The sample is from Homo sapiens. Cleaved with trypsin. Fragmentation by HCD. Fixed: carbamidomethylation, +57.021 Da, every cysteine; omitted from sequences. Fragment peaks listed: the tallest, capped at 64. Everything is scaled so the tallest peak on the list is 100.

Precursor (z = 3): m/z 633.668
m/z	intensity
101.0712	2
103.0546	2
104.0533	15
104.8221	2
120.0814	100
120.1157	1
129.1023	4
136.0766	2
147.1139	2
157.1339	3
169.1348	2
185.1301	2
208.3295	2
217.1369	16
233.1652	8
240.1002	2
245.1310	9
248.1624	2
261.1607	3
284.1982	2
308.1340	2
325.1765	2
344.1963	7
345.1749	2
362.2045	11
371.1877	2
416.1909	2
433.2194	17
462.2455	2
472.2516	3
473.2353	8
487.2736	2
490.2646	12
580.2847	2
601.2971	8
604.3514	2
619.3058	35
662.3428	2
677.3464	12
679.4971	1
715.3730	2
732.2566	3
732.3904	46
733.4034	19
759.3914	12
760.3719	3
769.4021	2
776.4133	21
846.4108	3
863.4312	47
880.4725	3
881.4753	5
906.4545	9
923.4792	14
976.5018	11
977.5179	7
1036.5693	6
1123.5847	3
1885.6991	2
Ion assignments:
- Imm-Q, 101.0712
- Imm-M, 104.0533
- Imm-F, 120.0814
- y1-H2O, 129.1023
- y1, 147.1139
- int(FL-CO), 233.1652
- int(PF), 245.1310
- y2, 248.1624
- int(FL), 261.1607
- y3-H2O, 344.1963
- y3-NH3, 345.1749
- y3, 362.2045
- b3-NH3, 416.1909
- b3, 433.2194
- b7^2, 462.2455
- y4-H2O, 472.2516
- y4-NH3, 473.2353
- y4, 490.2646
- y5-H2O, 601.2971
- int(PFVFL), 604.3514
- y5, 619.3058
- b5, 677.3464
- y6-NH3, 715.3730
- y6, 732.3904
- b6-NH3, 759.3914
- b12^2, 769.4021
- b6, 776.4133
- y7-NH3, 846.4108
- y7, 863.4312
- b7-NH3, 906.4545
- b7, 923.4792
- b8, 1036.5693
- y9, 1123.5847
Peptide: [Carbamyl]-FNKPFVFLMIEQNTK (prob. 99%)
Modified residues: carbamylation on the N-terminus; Elemental formula: C89H135N21O23S; Measured neutral mass: 1897.982 Da; Order not shown by the fragments: F1-K3, P4-F5